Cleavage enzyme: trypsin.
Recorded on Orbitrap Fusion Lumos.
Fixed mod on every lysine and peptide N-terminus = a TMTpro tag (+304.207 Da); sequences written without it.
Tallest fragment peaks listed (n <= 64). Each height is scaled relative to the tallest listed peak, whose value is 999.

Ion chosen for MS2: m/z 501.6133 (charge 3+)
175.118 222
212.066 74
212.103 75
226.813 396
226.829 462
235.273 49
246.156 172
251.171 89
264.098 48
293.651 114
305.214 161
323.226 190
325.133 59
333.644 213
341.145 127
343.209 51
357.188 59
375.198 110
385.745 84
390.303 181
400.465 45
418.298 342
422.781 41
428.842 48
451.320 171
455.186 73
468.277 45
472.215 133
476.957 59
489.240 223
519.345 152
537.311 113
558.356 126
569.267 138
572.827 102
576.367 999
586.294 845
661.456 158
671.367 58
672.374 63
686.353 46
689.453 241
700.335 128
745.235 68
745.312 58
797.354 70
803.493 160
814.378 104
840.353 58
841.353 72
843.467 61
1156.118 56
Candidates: {"ITGINNPNEAR": 0.99}
Modifications: only the fixed ones | Error: +0.5 ppm | Intensity explained: 64% | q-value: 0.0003 | Neutral mass: 1501.818 Da | Stretches of unproven order: none
Fragment annotation: y1 at 175.118; int NP at 212.103; y2 at 246.156; y5^2 at 293.651; whole tag at 305.214; int PNE at 341.145; y3-H2O at 357.188; y3 at 375.198; a1 at 390.303; b1 at 418.298; int NPNE at 455.186; y4-NH3 at 472.215; y4 at 489.240; b2 at 519.345; b3-H2O at 558.356; y5-NH3 at 569.267; b3 at 576.367; y5 at 586.294; a4 at 661.456; b4 at 689.453; y6 at 700.335; y7-NH3 at 797.354; b5 at 803.493; y7 at 814.378